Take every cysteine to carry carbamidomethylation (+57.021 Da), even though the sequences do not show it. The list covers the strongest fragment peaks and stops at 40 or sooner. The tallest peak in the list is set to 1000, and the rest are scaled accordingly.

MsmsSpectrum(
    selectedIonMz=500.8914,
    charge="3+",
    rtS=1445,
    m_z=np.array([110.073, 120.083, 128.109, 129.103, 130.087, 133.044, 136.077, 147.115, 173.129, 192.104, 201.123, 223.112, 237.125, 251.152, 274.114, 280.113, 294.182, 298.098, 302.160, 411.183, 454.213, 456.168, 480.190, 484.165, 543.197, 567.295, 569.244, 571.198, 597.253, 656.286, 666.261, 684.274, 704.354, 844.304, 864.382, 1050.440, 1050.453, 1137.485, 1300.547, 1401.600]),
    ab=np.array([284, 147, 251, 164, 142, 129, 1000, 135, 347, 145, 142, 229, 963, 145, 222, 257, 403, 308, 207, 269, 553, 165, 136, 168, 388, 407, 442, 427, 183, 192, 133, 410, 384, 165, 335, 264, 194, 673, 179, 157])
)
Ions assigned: 147.12 (y1 +K); 294.18 (y2 +F); 454.21 (y3 +C); 567.30 (y4 +L); 704.35 (y5 +H); 864.38 (y6 +C); 1050.45 (y8 +GE); 1137.49 (y9 +S); 569.24 (y9++); 1300.55 (y10 +Y); 1401.60 (y11 +T); 201.12 (b2 +VT); 129.10 (y1-H2O); 130.09 (y1-NH3); 173.13 (a2); 251.15 (internal HL); 298.10 (internal CH); 411.18 (internal CHL); 484.17 (internal GECH); 110.07 (imm. H); 120.08 (imm. F); 133.04 (imm. C(cam)); 136.08 (imm. Y)
Proposed peptide: VTYSGECHLCFK (99%)
Modified residues: only the fixed ones; Monoisotopic mass: 1499.6537 Da; Explained intensity: 60%; Cleavages seen: 10 of 11; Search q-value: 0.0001; Source protein: NME/NM23 nucleoside diphosphate kinase 6 (NME6, G1TXB1); Species: Oryctolagus cuniculus

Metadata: Taxonomy: Oryctolagus cuniculus. Pooled seminal plasma was resolved by 1D SDS-PAGE into 5 slices, in-gel trypsin digested, and analysed by nano-LC (C18, 30 min gradient) on a TripleTOF 5600 in data-dependent acquisition for a spectral library. Experimental condition: strain: paternal line R; material: seminal plasma; extract: 1D SDS-PAGE gel slices, in-gel trypsin digest. Digestion: trypsin. These spectra were measured on TripleTOF 5600.